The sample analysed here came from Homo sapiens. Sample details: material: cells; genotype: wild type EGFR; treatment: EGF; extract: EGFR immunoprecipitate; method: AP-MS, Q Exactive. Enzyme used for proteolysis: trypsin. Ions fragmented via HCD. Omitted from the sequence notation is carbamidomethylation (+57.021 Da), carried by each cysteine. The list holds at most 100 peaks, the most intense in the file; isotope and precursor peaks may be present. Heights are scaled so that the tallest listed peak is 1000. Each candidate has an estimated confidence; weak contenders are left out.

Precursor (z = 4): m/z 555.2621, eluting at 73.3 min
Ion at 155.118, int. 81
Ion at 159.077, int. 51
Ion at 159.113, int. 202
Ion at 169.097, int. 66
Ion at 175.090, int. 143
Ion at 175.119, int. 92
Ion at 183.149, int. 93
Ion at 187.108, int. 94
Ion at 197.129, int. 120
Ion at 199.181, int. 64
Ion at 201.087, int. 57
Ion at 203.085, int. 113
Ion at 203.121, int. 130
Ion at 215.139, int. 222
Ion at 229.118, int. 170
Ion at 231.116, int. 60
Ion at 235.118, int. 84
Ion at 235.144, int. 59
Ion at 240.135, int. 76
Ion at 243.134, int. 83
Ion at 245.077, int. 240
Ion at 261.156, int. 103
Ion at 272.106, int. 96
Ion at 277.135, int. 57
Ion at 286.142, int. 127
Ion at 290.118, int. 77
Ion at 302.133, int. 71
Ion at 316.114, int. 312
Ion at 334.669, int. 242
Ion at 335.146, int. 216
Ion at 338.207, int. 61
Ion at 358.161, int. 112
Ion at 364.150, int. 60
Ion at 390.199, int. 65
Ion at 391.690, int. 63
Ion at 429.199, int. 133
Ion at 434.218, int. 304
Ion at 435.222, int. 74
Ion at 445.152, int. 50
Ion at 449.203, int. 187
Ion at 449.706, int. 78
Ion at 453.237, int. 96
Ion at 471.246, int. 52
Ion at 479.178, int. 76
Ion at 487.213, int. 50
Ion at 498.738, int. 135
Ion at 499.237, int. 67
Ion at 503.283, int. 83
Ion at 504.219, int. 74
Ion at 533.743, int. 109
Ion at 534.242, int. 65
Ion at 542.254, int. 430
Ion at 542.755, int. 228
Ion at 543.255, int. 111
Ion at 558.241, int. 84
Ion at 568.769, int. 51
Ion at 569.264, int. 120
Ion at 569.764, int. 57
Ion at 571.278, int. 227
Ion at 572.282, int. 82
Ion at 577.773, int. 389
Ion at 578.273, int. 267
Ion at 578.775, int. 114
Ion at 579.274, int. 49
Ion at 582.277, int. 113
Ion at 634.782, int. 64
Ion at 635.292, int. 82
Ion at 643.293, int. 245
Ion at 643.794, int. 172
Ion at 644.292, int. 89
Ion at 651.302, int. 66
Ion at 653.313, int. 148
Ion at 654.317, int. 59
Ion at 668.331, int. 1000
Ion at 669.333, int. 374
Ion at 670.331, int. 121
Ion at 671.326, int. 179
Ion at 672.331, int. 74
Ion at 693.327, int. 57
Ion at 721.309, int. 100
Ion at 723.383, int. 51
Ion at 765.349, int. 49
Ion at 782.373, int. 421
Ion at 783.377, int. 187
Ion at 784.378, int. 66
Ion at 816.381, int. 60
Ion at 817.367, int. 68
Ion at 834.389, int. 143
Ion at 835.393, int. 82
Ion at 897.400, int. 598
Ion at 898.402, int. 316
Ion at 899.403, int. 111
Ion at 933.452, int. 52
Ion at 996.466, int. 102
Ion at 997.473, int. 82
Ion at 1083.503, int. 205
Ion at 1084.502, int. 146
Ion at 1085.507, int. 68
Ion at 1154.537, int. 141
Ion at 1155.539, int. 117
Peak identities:
- 175.12: y_1 +R
- 434.22: y_3 +VC
- 571.28: y_4 +H
- 286.14: y_4^2
- 668.33: y_5 +P
- 334.67: y_5^2
- 782.37: y_6 +N
- 391.69: y_6^2
- 897.40: y_7 +D
- 449.20: y_7^2
- 996.47: y_8 +V
- 498.74: y_8^2
- 1083.50: y_9 +S
- 542.25: y_9^2
- 1154.54: y_10 +A
- 577.77: y_10^2
- 643.29: y_11^2 +M
- 429.20: y_11^3
- 243.13: b_2 +EI
- 471.25: b_4 +LD
- 671.33: b_6 +EA
- 834.39: b_7 +Y
- 933.45: b_8 +V
- 651.30: y_5-17
- 765.35: y_6-17
- 533.74: y_9-17^2
- 568.77: y_10-18^2
- 569.26: y_10-17^2
- 634.78: y_11-17^2
- 338.21: b_3-18
- 453.24: b_4-18
- 582.28: b_5-18
- 653.31: b_6-18
- 816.38: b_7-18
- 215.14: a_2
- 159.08: int(AS)
- 159.11: int(SV-28)
- 169.10: int(SV-18)
- 175.09: int(MA-28)
- 187.11: int(SV)
- 201.09: int(EA)
- 203.09: int(MA)
- 203.12: int(VM-28)
- 229.12: int(LD)
- 231.12: int(VM)
- 235.12: int(PH)
- 245.08: int(DE)
- 272.11: int(MAS-18)
- 290.12: int(MAS)
- 302.13: int(SVD)
- 316.11: int(DEA)
- 358.16: int(LDE)
- 364.15: int(EAY)
- 479.18: int(DEAY)
- 435.22: y_3 isotope
- 449.71: y_7^2 isotope
- 499.24: y_8^2 isotope
- 534.24: y_9-17^2 isotope
- 542.76: y_9^2 isotope
- 543.26: y_9^2 2nd isotope
- 569.76: y_10-17^2 isotope
- 572.28: y_4 isotope
- 578.27: y_10^2 isotope
- 578.78: y_10^2 2nd isotope
- 579.27: y_10^2 3rd isotope
- 643.79: y_11^2 isotope
- 644.29: y_11^2 2nd isotope
- 654.32: b_6-18 isotope
- 669.33: y_5 isotope
- 670.33: y_5 2nd isotope
- 672.33: b_6 isotope
- 783.38: y_6 isotope
- 784.38: y_6 2nd isotope
- 835.39: b_7 isotope
- 898.40: y_7 isotope
- 899.40: y_7 2nd isotope
- 997.47: y_8 isotope
- 1084.50: y_9 isotope
- 1085.51: y_9 2nd isotope
- 1155.54: y_10 isotope
Candidates:
* EILDEAYVMASVDNPHVCR (0.99)
PTMs: only the fixed ones | Formula: C94H148N26O32S2 | Monoisotopic mass: 2217.0194 Da | Explained intensity: 88% | Cleavages seen: 14 of 18 | Precursor neutral mass: 2217.019 Da